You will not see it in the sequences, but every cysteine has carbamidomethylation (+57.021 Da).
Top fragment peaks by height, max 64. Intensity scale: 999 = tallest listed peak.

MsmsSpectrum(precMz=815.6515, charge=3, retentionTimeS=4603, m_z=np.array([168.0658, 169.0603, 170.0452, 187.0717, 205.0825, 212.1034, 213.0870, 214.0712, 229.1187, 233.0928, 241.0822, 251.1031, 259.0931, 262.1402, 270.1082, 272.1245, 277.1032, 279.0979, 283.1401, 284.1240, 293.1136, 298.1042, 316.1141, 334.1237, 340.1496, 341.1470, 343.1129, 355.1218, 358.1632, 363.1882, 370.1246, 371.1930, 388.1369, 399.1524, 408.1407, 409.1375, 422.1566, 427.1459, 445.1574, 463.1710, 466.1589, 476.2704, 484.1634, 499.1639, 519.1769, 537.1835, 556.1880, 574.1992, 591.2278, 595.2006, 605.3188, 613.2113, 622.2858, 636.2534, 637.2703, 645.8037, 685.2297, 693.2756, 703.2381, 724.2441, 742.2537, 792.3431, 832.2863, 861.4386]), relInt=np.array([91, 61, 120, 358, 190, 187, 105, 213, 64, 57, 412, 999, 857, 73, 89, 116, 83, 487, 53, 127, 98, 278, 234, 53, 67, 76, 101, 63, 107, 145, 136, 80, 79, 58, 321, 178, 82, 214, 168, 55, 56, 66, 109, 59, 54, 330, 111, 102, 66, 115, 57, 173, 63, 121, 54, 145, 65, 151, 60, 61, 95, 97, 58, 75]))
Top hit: EEEEGEEGEEEGDDKDDYWR
Certainty: tentative
Fragment annotation: 259.0931 is b2+ | 388.1369 is b3+ | 574.1992 is b5+ | 703.2381 is b6+ | 832.2863 is b7+ | 241.0822 is b2-H2O+ | 370.1246 is b3-H2O+ | 499.1639 is b4-H2O+ | 556.1880 is b5-H2O+ | 685.2297 is b6-H2O+ | 298.1042 is internal EEG-H2O | 316.1141 is internal EEG | 445.1574 is internal EEEG

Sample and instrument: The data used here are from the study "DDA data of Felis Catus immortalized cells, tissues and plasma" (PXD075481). The sample analysed here came from Felis catus. The digesting enzyme was trypsin. MS instrument: Q Exactive HF | fragmentation: HCD.